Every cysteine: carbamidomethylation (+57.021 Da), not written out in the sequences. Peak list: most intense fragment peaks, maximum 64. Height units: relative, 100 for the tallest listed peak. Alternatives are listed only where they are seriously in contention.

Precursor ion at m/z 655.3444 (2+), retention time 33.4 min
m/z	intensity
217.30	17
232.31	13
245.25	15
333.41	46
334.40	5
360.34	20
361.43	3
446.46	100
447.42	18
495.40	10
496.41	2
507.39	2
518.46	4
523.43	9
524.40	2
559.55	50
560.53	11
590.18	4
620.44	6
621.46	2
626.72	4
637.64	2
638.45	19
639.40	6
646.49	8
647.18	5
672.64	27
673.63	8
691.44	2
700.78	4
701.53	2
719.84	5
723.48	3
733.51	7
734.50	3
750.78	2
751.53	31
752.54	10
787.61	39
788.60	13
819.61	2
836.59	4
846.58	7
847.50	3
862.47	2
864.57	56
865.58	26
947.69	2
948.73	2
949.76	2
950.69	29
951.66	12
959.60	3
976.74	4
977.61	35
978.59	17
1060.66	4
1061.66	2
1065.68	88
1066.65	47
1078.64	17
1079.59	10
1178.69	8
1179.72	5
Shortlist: {"MLDYDLIITGR": 0.99}
Modified residues: none | Elemental formula: C58H96N14O18S | Error: -0.4 ppm | Explained intensity: 94% | Cleavages seen: 9 of 10 | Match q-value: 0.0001 | Order not shown by the fragments: G10-R11
What each peak is:
217.30	17	a2
232.31	13	y2
245.25	15	b2
333.41	46	y3
334.40	5	n/a
360.34	20	b3
361.43	3	b3 13C
446.46	100	y4
447.42	18	y4 13C
495.40	10	a4
496.41	2	n/a
507.39	2	n/a
518.46	4	n/a
523.43	9	b4
524.40	2	b4 13C
559.55	50	y5
560.53	11	y5 13C
590.18	4	y10^2
620.44	6	b5-18
621.46	2	b5-18 13C
626.72	4	n/a
637.64	2	n/a
638.45	19	b5
639.40	6	b5 13C
646.49	8	precursor-18^2
647.18	5	n/a
672.64	27	y6
673.63	8	y6 13C
691.44	2	n/a
700.78	4	n/a
701.53	2	n/a
719.84	5	n/a
723.48	3	a6
733.51	7	b6-18
734.50	3	n/a
750.78	2	n/a
751.53	31	b6
752.54	10	b6 13C
787.61	39	y7
788.60	13	y7 13C
819.61	2	n/a
836.59	4	a7
846.58	7	b7-18
847.50	3	b7-18 13C
862.47	2	n/a
864.57	56	b7
865.58	26	b7 13C
947.69	2	n/a
948.73	2	n/a
949.76	2	n/a
950.69	29	y8
951.66	12	y8 13C
959.60	3	b8-18
976.74	4	n/a
977.61	35	b8
978.59	17	b8 13C
1060.66	4	b9-18
1061.66	2	b9-18 13C
1065.68	88	y9
1066.65	47	y9 13C
1078.64	17	b9
1079.59	10	b9 13C
1178.69	8	y10
1179.72	5	y10 13C

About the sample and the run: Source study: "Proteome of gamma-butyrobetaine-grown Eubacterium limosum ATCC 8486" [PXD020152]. Organism: Eubacterium limosum. For digestion, trypsin was used. The instrument used was Orbitrap Fusion. Fragments were measured at unit resolution, so match them within 0.5 m/z.